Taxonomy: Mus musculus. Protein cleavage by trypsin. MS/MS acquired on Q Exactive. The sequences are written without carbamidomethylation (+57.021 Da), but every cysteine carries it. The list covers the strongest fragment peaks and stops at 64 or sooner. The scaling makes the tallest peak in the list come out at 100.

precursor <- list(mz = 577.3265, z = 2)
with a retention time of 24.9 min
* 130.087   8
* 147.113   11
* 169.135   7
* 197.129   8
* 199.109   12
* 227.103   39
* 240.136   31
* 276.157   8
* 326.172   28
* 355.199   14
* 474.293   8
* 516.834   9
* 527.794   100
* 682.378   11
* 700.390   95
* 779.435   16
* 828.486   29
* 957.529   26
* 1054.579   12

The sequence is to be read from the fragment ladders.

From precursor m/z 577.3265 and charge 2+, the neutral mass comes to 1152.638 Da.

y series, read from the C-terminus, starting from water plus a proton (19.018):
y1 147.113: +128.095 = K
y2 276.157: +129.044 = E
y4 474.293: +198.136 = tentatively V + V
y6 700.390: +226.097 = a gap that could be E + P
y7 828.486: +128.096 = K
y8 957.529: +129.043 = E
y9 1054.579: +97.050 = P
From the end of the y ladder to the whole peptide (MH+): 99.07 = V

b series, reading in from the N-terminus, initial value a proton (1.007):
b2 197.129: +196.122 = a gap that could be P + V
b3 326.172: +129.043 = E
b? 779.435: +453.263 = a gap, left open
Last b ion to MH+ minus water: 356.20 = a gap, left open

Across the two ladders, b 779.435 to the complement of y 474.293: 99.07 = V
Across the two ladders, b 779.435 to the complement of y 276.157: 99.06 = V

Putting the steps together: VPEK<226.097>VVEK. This is not a full sequence.

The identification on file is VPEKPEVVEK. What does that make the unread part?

PE weighs 226.095, for the gap of 226.097.
The whole peptide comes to 1152.639 Da, against 1152.638 measured.

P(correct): 0.99
Fragment ions:
- 147.113: y1
- 276.157: y2
- 474.293: y4
- 700.390: y6
- 828.486: y7
- 957.529: y8
- 1054.579: y9
- 527.794: y9++
- 197.129: b2
- 326.172: b3
- 779.435: b7
- 130.087: y1-NH3
- 682.378: y6-H2O
- 169.135: a2
- 199.109: int(PE-CO)
- 227.103: int(PE)
- 355.199: int(PEK)